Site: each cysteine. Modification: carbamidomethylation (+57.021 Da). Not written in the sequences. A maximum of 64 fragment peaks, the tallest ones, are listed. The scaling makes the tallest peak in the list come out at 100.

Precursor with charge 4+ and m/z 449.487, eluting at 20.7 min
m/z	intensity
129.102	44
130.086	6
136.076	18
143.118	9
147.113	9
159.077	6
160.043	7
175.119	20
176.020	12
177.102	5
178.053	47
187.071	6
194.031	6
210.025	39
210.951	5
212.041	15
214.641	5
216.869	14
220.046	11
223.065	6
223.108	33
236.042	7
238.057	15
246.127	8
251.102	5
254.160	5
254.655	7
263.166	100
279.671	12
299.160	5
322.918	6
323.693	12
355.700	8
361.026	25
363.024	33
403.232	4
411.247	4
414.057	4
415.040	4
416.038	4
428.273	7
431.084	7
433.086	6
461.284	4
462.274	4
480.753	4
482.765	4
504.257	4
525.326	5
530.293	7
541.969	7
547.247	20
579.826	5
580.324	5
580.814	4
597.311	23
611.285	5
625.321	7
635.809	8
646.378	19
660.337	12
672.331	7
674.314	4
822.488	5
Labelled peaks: 263.166 y4^2+, 175.119 y1, 547.247 b5, 136.076 immonium Y, 660.337 b6, 635.809 b11^2+, 428.273 y3, 254.655 y4-NH3^2+, 214.641 y3^2+, 525.326 y4, 504.257 y8^2+, 411.247 y3-NH3
Suggested sequence: SSRSEIKGFYDPPRR
Conf.: 0.90
Elemental formula: C78H123N25O24
Bond coverage: 6 of 14
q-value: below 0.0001
Neutral mass: 1793.919 Da

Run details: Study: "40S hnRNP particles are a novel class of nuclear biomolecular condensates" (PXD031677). This sample is of Homo sapiens origin. The protein sample was treated with trypsin for digestion.